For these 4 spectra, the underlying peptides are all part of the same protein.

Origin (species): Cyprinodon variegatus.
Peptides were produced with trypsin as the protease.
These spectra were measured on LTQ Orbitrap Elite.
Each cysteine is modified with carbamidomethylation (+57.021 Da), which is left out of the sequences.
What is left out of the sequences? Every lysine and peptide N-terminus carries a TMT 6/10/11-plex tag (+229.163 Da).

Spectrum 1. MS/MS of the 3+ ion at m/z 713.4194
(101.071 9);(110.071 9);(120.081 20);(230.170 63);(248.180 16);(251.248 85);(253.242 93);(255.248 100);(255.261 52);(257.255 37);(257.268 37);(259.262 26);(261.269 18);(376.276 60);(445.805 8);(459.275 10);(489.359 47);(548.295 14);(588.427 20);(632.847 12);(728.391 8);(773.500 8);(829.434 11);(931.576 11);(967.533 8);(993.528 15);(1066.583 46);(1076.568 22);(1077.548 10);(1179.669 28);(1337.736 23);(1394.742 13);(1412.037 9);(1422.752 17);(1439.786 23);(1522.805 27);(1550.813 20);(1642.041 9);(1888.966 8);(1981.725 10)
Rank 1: DRPFTFTLGTGQVIK - firm, 99%
Annotated peaks: {"tag ion": 230.170, "y(1)": 376.276, "y(2)": 489.359, "b(7)-H2O": 1076.568, "immonium F": 120.081, "y(3)": 588.427, "b(12)": 1550.813, "b(11)": 1422.752, "b(6)": 993.528, "b(9)^2+": 632.847, "b(5)-NH3": 829.434, "y(7)": 931.576, "b(7)-NH3": 1077.548, "immonium Q": 101.071, "y(5)": 773.500, "b(4)-NH3": 728.391}

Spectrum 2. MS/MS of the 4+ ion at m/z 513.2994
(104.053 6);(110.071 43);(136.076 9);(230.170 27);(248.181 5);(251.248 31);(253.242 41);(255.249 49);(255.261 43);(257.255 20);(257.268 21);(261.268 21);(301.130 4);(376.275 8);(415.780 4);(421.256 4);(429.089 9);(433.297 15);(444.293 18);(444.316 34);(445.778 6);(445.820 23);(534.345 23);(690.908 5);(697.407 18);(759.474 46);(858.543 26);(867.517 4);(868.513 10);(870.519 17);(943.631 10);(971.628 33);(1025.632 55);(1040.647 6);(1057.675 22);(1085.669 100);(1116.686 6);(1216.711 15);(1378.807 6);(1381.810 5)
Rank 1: KGDVLNMHYTGK - firm, 99%
Annotated peaks: {"b(6)": 1085.669, "b(3)": 759.474, "immonium H": 110.071, "b(5)": 971.628, "tag ion": 230.170, "b(4)": 858.543, "y(3)": 534.345, "a(6)": 1057.675, "y(4)": 697.407, "y(2)": 433.297, "b(7)": 1216.711, "a(5)": 943.631, "immonium Y": 136.076, "y(1)": 376.275, "immonium M": 104.053, "int HY": 301.130}

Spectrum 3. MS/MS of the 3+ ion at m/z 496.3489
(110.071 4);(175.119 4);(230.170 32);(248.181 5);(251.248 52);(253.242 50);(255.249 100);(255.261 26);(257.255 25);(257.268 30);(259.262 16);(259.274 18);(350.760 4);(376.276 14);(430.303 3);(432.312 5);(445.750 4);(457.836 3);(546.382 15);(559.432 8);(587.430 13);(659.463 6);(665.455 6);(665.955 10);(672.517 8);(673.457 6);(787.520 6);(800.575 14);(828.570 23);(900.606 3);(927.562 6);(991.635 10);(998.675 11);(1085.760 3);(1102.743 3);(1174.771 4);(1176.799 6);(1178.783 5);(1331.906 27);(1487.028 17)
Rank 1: KLQIGIK - firm, 99%
Annotated peaks: {"tag ion": 230.170, "b(3)": 828.570, "precursor": 1487.028, "y(3)": 546.382, "y(1)": 376.276, "a(3)": 800.575, "b(1)": 587.430, "b(5)": 998.675, "a(1)": 559.432, "a(2)": 672.517, "y(5)": 787.520, "y(4)": 659.463, "b(2)^2+": 350.760, "y(6)": 900.606}

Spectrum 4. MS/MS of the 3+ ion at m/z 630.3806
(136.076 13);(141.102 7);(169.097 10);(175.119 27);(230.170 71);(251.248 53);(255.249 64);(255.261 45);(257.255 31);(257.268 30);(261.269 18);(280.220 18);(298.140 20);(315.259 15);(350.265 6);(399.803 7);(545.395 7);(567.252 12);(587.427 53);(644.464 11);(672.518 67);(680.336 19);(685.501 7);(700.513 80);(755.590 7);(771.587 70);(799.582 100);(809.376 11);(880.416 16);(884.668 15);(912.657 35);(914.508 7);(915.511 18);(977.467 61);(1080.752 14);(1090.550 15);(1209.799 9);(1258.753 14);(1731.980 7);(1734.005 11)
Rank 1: KLVIPAELGYGDR - firm, 99%
Annotated peaks: {"b(3)": 799.582, "b(2)": 700.513, "tag ion": 230.170, "a(3)": 771.587, "a(2)": 672.518, "y(9)": 977.467, "b(1)": 587.427, "b(4)": 912.657, "y(1)": 175.119, "int PAE": 298.140, "y(6)": 680.336, "y(8)": 880.416, "a(4)": 884.668, "y(10)": 1090.550, "b(6)": 1080.752, "immonium Y": 136.076, "y(5)": 567.252, "y(7)": 809.376, "int PA": 169.097, "b(7)": 1209.799, "int PA-CO": 141.102}

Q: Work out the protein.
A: peptidylprolyl isomerase (A0A3Q2CXS1).

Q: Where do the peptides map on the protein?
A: KLQIGIK (27-33), KGDVLNMHYTGK (45-56), DRPFTFTLGTGQVIK (70-84), KLVIPAELGYGDR (100-112).

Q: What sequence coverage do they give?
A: Residues covered: 47; residues in the protein: 135; coverage: 35%.